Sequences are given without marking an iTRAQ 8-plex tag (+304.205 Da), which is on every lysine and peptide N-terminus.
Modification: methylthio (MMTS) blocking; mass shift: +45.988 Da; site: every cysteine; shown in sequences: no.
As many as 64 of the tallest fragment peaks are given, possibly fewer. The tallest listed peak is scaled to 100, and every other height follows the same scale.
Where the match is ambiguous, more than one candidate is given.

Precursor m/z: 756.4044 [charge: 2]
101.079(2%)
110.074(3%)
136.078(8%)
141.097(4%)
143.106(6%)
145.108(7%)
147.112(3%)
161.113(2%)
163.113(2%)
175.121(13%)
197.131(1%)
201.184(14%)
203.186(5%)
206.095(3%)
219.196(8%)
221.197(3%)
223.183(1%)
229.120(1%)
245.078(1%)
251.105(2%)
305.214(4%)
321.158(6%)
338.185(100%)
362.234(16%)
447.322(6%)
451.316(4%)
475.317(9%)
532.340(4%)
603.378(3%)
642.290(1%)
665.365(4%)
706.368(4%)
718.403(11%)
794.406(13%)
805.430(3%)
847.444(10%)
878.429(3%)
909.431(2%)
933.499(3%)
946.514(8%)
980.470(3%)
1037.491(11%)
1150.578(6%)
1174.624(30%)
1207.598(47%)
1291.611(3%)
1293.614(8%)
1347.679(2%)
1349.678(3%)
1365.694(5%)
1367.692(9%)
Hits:
  GLGADEVLDYR - very high
Monoisotopic mass: 1510.7934 Da
Precursor mass error: +0.5 ppm
Cleavages seen: 9 of 10
Precursor neutral mass: 1510.794 Da
Fragment assignments:
136.078 Y immonium
175.121 y1
229.120 EV internal
245.078 DE internal
305.214 tag ion
321.158 y2-NH3
338.185 y2
362.234 b1
447.322 a2
475.317 b2
532.340 b3
603.378 b4
665.365 y5
718.403 b5
794.406 y6
847.444 b6
909.431 y7
946.514 b7
980.470 y8
1037.491 y9
1150.578 y10
1174.624 b9

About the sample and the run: Species in the dataset: Lupinus albus and Lupinus mutabilis. Conditions of this sample: material: embryonic axes; time: 96 h in vitro culture; medium: Heller medium. The digesting enzyme was trypsin. The instrument was Q Exactive.